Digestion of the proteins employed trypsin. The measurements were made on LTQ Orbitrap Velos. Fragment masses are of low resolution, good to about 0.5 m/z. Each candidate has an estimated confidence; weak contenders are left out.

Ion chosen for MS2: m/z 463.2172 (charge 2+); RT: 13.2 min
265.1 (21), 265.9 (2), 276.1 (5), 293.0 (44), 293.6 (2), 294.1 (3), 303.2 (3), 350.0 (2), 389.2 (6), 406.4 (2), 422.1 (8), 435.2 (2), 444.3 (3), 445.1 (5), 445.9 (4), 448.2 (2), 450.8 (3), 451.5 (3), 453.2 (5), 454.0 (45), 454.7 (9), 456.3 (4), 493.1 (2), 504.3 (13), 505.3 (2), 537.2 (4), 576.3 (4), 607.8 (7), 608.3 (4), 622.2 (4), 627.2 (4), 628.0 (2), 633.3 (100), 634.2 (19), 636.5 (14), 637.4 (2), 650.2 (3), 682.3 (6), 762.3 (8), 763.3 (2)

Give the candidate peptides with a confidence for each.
{"YEEDLTR": "99%"}

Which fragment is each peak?
265.1 [a2]; 276.1 [y2]; 293.0 [b2]; 389.2 [y3]; 422.1 [b3]; 454.0 [prec-H2O²⁺]; 504.3 [y4]; 505.3 [y4 M+1]; 537.2 [b4]; 633.3 [y5]; 634.2 [y5 M+1]; 650.2 [b5]; 762.3 [y6]; 763.3 [y6 M+1]

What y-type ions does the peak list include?
y2, y3, y4, y5 and y6.

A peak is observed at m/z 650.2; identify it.
The ion b5 accounts for m/z 650.2: the first 5 residues (YEEDL), charge 1+.

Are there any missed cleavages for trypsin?
There are none.